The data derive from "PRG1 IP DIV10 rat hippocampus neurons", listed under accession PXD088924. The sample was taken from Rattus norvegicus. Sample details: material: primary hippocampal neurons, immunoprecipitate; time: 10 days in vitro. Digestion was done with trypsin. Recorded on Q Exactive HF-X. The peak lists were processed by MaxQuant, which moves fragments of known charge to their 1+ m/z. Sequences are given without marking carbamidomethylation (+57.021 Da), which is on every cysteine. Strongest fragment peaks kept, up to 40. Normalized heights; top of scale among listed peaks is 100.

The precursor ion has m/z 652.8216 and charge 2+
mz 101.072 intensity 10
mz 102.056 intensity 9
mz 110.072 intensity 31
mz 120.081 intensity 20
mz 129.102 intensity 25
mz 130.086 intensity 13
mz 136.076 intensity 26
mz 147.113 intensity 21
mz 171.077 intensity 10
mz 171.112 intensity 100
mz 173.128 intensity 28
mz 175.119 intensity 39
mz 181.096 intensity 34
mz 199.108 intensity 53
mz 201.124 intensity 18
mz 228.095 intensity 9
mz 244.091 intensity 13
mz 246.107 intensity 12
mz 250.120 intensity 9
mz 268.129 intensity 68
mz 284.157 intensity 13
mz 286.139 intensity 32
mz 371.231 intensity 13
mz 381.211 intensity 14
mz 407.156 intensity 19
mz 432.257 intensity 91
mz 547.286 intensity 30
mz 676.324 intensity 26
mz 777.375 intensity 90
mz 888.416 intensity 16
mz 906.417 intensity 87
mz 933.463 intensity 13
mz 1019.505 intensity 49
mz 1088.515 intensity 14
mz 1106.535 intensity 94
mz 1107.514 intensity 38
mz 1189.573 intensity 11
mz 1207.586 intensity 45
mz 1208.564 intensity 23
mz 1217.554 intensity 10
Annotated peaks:
| m/z | ion |
|---|---|
| 175.119 | y1 |
| 432.257 | y4 |
| 547.286 | y5 |
| 676.324 | y6 |
| 777.375 | y7 |
| 906.417 | y8 |
| 1019.505 | y9 |
| 1106.535 | y10 |
| 1207.586 | y11 |
| 199.108 | b2 |
| 286.139 | b3 |
| 888.416 | y8-H2O |
| 1088.515 | y10-H2O |
| 1189.573 | y11-H2O |
| 181.096 | b2-H2O |
| 268.129 | b3-H2O |
| 381.211 | b4-H2O |
| 171.112 | a2 |
| 173.128 | internal SL-CO |
| 201.124 | internal SL |
| 102.056 | imm(E) |
Peptide call: PTSLETEDGSIR, high, 99%
Mods: none | Molecular formula: C53H89N15O23 | Matched intensity: 74% | From protein: Elongator complex protein 2 (Elp2, Q496Z0) | Residues: 242-253 | Species: Rattus norvegicus | Order taken from the database: G9-I11